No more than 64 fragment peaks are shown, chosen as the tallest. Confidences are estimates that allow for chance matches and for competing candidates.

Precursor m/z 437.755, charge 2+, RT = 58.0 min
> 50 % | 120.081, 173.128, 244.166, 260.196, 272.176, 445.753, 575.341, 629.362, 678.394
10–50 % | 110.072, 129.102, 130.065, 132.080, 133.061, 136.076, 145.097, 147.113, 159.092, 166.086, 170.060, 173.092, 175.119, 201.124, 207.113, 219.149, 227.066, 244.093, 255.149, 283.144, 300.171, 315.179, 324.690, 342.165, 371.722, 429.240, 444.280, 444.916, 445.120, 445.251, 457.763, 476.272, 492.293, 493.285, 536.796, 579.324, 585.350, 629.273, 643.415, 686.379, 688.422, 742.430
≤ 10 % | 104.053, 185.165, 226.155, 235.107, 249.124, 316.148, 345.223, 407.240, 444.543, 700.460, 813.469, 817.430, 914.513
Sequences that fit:
1) WLVTDIK 0.99
Mods: none
Formula: C42H67N9O11
Calculated monoisotopic mass: 873.4960 Da
Intensity explained: 25%
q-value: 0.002
Measured neutral mass: 873.495 Da
Termini: one end was not made by the enzyme
Interpreted peaks: 147.113 [y1 +K], 260.196 [y2 +I], 476.272 [y4 +TD], 575.341 [y5 +V], 688.422 [y6 +L], 300.171 [b2 +WL], 129.102 [y1-18], 272.176 [a2], 429.240 [precursor-17(2+)], 316.148 [int VTD], 159.092 [imm W]

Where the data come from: Source species: Homo sapiens. The sample: material: tracheal aspirate; clinical group: intubated premature infant with lung injury. The proteins underwent trypsin digestion. Mass spectrometer: Q Exactive. Fragmentation method: HCD.